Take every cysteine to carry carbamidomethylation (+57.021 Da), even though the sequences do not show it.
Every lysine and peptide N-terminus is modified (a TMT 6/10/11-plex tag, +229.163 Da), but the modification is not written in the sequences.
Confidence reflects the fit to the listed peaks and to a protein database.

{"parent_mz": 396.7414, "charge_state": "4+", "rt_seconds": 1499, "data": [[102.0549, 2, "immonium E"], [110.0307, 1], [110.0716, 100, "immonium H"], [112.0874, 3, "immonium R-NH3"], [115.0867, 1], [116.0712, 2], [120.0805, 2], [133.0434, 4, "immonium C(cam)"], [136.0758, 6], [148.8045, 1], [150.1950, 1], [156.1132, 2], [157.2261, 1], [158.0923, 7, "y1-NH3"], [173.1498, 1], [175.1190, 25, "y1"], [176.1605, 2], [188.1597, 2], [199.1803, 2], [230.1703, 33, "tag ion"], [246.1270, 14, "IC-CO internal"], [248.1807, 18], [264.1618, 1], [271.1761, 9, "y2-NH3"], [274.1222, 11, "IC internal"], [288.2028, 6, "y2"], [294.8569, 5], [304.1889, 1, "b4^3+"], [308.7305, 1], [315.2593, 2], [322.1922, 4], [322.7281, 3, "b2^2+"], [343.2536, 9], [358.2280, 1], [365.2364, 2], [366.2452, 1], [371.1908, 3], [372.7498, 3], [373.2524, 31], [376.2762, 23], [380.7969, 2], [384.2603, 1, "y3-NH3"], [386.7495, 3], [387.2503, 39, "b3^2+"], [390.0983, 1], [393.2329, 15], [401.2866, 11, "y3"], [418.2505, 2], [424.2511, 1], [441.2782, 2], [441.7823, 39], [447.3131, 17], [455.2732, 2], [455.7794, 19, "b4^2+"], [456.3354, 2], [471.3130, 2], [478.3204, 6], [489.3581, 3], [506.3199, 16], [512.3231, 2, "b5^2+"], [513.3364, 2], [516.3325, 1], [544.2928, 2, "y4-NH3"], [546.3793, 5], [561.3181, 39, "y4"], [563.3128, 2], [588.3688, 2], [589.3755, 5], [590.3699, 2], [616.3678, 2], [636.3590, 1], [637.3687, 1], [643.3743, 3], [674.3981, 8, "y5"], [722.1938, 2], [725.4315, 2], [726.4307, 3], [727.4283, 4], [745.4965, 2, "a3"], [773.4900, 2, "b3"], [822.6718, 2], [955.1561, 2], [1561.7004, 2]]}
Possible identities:
1. KGEHICLIR | 99%
Modifications: only the fixed ones
Calculated monoisotopic mass: 1582.9383 Da
Precursor mass error: -1.1 ppm
Backbone bonds with an ion: 7 of 8
From protein: Vinexin (SORBS3, O60504)
Species: Homo sapiens
Neutral mass: 1582.936 Da
Stretches of unproven order: K1-G2

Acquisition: Sample source (organism): Homo sapiens. The sample: run type: fraction series; material: synovial tissue; mixed groups: rheumatoid arthritis pools and osteoarthritis pools; extract: high pH reversed-phase peptide fraction. Enzyme used for proteolysis: trypsin. Recorded with HCD fragmentation (instrument: Q Exactive).